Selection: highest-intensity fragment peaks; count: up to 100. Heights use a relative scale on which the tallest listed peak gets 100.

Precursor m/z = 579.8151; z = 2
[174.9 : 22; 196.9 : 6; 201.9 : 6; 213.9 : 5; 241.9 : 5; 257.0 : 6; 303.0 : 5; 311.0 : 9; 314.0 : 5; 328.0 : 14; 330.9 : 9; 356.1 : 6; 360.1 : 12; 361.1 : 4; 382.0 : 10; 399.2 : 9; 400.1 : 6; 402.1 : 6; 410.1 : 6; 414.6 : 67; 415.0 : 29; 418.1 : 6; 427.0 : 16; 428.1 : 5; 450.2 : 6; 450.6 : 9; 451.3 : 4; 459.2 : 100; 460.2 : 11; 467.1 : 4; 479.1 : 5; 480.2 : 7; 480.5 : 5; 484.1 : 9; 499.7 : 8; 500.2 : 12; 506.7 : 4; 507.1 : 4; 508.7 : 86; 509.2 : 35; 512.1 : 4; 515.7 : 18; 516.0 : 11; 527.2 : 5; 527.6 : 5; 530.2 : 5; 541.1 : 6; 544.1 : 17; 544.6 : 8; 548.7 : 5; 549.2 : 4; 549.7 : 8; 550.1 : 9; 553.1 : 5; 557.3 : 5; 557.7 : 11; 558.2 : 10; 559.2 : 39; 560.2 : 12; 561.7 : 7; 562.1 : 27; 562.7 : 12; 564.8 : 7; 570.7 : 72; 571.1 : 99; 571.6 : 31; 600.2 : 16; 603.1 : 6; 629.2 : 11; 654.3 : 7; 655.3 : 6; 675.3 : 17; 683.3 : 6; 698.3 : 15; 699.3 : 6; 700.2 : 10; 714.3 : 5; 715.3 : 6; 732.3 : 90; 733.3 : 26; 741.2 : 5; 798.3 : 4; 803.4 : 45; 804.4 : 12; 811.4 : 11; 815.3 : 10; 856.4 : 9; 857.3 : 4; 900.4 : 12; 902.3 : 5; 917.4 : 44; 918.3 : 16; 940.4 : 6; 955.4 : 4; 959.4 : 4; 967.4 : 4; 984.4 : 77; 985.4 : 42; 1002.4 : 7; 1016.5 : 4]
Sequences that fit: {"AAVNAGTDVGKR": 0.99}
Modified residues: none | Theoretical neutral mass: 1157.6153 Da | Bond coverage: 10 of 11 | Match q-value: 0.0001
Identified fragments: 174.9 = y1, 356.1 = b4, 360.1 = y3, 399.2 = a5, 410.1 = b5-NH3, 427.0 = b5, 428.1 = b5 iso1, 459.2 = y4, 460.2 = y4 iso1, 467.1 = b6-NH3, 484.1 = b6, 508.7 = y10++, 544.1 = y11++, 571.1 = precursor-H2O++, 675.3 = y6, 683.3 = b8-NH3, 700.2 = b8, 714.3 = y7-H2O, 715.3 = y7-NH3, 732.3 = y7, 733.3 = y7 iso1, 803.4 = y8, 804.4 = y8 iso1, 856.4 = b10, 857.3 = b10 iso1, 900.4 = y9-NH3, 917.4 = y9, 918.3 = y9 iso1, 967.4 = b11-NH3, 984.4 = b11, 985.4 = b11 iso1, 1016.5 = y10

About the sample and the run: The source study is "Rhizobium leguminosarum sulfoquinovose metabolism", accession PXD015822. The sample was sourced from Rhizobium cf. leguminosarum. Sample details: material: whole cell lysate; treatment: sulfoquinovose. The protein sample was treated with trypsin for digestion. Fragment spectra were generated by CID and measured on LTQ Orbitrap Elite. The fragment scans are low resolution (about ±0.5 m/z).